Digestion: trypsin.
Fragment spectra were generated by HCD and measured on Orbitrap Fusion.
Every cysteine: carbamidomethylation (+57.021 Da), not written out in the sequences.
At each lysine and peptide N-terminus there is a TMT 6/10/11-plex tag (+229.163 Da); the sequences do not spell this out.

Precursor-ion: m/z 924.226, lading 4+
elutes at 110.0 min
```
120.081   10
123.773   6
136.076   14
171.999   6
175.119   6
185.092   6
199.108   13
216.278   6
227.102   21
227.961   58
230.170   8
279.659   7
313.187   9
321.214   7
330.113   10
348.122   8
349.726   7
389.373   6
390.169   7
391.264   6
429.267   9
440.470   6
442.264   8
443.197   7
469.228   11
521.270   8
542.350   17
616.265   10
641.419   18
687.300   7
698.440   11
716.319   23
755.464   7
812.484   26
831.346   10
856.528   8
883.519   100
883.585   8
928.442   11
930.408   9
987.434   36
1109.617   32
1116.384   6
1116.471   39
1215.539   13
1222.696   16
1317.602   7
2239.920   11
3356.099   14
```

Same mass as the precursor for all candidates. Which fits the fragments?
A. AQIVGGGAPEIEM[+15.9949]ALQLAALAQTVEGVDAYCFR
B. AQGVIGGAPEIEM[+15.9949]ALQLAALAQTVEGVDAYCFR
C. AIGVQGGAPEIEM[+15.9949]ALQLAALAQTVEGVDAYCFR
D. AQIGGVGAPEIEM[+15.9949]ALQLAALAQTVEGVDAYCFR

A, peptide AQIVGGGAPEIEM[+15.9949]ALQLAALAQTVEGVDAYCFR. Matches (b and y ions) = 16 for A, 14 for B, 13 for C and 14 for D.

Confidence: firm, 99%
Identified fragments:
- y1, 175.12
- y5, 716.32
- y6, 831.35
- y7, 930.41
- y8, 987.43
- y9, 1116.47
- y10, 1215.54
- b2, 429.27
- b3, 542.35
- b4, 641.42
- b5, 698.44
- b6, 755.46
- b7, 812.48
- b8, 883.52
- b10, 1109.62
- b11, 1222.70
- PE-CO internal, 199.11
- PE internal, 227.10
- ALQ internal, 313.19
- EM[+15.9949]A-H2O internal, 330.11
- EM[+15.9949]A internal, 348.12
- IEM[+15.9949] internal, 390.17
- PEIE internal, 469.23
- PEIEM[+15.9949] internal, 616.27
- PEIEM[+15.9949]A internal, 687.30
- F immonium, 120.08
- Y immonium, 136.08
- tag ion, 230.17